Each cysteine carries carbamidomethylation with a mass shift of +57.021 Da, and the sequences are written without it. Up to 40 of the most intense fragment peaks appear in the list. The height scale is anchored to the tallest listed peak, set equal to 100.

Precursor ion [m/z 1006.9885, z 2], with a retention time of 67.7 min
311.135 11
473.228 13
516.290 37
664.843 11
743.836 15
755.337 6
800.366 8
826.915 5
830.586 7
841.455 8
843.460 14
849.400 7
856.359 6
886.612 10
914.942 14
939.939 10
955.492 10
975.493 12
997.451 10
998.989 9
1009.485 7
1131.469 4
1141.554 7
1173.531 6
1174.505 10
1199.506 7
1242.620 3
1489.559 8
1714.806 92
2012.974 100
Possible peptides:
1) ANIPIM[Oxidation]DTGENPEVPFPR, probability 0.90
Chemical formula: C88H137N23O29S | Monoisotopic mass: 2011.9673 Da | Precursor mass error: -2.4 ppm | Observed mass: 2011.962 Da
Matched peaks:
m/z 516.290: y4
m/z 841.455: y7 +PEV
m/z 955.492: y8 +N
m/z 1141.554: y10 +GE
m/z 1242.620: y11 +T
m/z 1714.806: y15
m/z 743.836: y13-H2O 2+
m/z 800.366: y14-H2O 2+
m/z 849.400: y15-NH3 2+
m/z 2012.974: parent

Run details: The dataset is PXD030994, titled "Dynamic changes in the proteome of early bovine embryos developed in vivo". Organism of origin: Bos taurus. Experimental condition: strain: Holstein (donor dams); material: pooled embryos; setting: developed in vivo; time: 8-12 cell stage. Proteins were cut into peptides with trypsin. Spectra were acquired on timsTOF Pro.